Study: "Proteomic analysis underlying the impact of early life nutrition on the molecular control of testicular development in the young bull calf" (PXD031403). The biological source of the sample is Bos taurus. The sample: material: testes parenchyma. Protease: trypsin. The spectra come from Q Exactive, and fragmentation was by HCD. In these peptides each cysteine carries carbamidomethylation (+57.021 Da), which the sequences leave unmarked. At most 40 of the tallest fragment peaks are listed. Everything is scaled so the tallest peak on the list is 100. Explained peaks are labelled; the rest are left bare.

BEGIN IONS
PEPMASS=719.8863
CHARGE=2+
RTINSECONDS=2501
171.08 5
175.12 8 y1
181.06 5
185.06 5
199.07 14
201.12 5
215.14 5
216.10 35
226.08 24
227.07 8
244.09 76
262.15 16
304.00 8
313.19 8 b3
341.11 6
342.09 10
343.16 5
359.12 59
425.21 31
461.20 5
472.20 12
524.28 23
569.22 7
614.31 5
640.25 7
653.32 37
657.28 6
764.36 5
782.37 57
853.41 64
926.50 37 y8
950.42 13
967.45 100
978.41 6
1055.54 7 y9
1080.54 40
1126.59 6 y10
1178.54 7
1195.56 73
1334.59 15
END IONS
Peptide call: ALQAEPVQEQGLR (high, 90%)
Molecular formula: C61H103N19O21
Error: +0.3 ppm
Share of listed intensity explained: 8%
Cleavages seen: 4 of 12
Order not shown by the fragments: A1-Q3, P6-L12
Probably mixed in: NEDLNAEEVYSR (2+, m/z 719.83): b2 244.09, y2 262.15, b3 359.12, y3 425.21, b4 472.20, y4 524.28, y5 653.32, b6 657.28, y6 782.37, y7 853.41, y8 967.45, y9 1080.54, y10 1195.56